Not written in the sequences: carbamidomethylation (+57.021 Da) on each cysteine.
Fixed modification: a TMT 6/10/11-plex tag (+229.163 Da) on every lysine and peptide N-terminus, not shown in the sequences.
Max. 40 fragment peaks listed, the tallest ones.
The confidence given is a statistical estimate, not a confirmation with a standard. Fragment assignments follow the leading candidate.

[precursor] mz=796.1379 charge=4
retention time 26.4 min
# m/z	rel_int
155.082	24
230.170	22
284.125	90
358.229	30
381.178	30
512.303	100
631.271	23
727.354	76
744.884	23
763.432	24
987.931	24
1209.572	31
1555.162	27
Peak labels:
ion	m/z
y7	727.354
y13	1209.572
b2	358.229
b4	512.303
b7	763.432
internal PG	155.082
internal PGE	284.125
internal PPGE	381.178
whole tag	230.170
First choice: GAPGPPGPSGPQGFTGPPGEPGEAGAP[+15.9949]GPMGPR via the M+1 peak - 0.45 or GAPGPPGPSGPQGFTGPPGEPGEAGAPGPM[+15.9949]GPR via the M+1 peak - 0.05
Measured neutral mass: 3180.522 Da (M+1 peak)

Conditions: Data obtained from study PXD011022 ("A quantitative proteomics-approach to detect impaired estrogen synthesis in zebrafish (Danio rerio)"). The sample derives from Danio rerio. Zebrafish were exposed for 21 days to the aromatase inhibitor fadrozole at 0, 0.1, 1 and 10 µg/L in a fish short-term reproduction assay to link aromatase inhibition with reproductive effects. Liver and gonad proteomes of each sex were quantified by TMT-6plex, with the dose groups and replicates pooled into one multiplexed run per tissue. Sample details: material: testis; time: 21 days exposure. Proteolysis: trypsin. The mass spectrometer was Q Exactive.